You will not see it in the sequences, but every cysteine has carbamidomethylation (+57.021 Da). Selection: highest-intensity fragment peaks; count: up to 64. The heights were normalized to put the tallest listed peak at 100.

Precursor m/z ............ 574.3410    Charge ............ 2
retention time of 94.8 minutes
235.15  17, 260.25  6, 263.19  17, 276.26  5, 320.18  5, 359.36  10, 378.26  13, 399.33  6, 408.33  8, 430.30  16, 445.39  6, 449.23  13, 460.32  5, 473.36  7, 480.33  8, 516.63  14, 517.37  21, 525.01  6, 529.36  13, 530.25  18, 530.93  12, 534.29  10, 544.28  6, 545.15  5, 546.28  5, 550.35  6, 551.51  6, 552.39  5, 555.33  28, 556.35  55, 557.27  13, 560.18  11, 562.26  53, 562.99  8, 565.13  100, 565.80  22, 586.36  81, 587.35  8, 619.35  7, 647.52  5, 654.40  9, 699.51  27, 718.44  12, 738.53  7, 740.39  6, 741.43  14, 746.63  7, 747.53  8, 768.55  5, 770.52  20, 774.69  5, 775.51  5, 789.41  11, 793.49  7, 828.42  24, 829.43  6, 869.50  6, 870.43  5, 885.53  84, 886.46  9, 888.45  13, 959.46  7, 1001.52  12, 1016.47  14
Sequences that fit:
1. VYDALGVAVLK - 0.99
Molecular formula: C54H90N12O15; Monoisotopic mass: 1146.6649 Da; Error: +2.3 ppm; Share of listed intensity explained: 57%; Cleavages seen: 9 of 10; Neutral mass: 1146.667 Da
Ion assignments: 260.25 = y2 +LK, 359.36 = y3 +V, 430.30 = y4 +A, 529.36 = y5 +V, 586.36 = y6 +G, 699.51 = y7 +L, 770.52 = y8 +A, 885.53 = y9 +D, 263.19 = b2 +VY, 378.26 = b3 +D, 449.23 = b4 +A, 562.26 = b5 +L, 619.35 = b6 +G, 718.44 = b7 +V, 789.41 = b8 +A, 888.45 = b9 +V, 1001.52 = b10 +L, 544.28 = b5-H2O, 235.15 = a2, 534.29 = a5, 565.13 = prec-H2O++, 587.35 = y6 isotope, 886.46 = y9 isotope

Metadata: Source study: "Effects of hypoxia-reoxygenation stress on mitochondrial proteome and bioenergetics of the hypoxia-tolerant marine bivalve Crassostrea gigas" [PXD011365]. The sample was taken from Magallana gigas. Recorded for this sample: material: gill mitochondria; extract: phosphoprotein-enriched mitochondrial proteins. The protease here was trypsin. The method of fragmentation was CID. The fragment scans are low resolution (about ±0.5 m/z).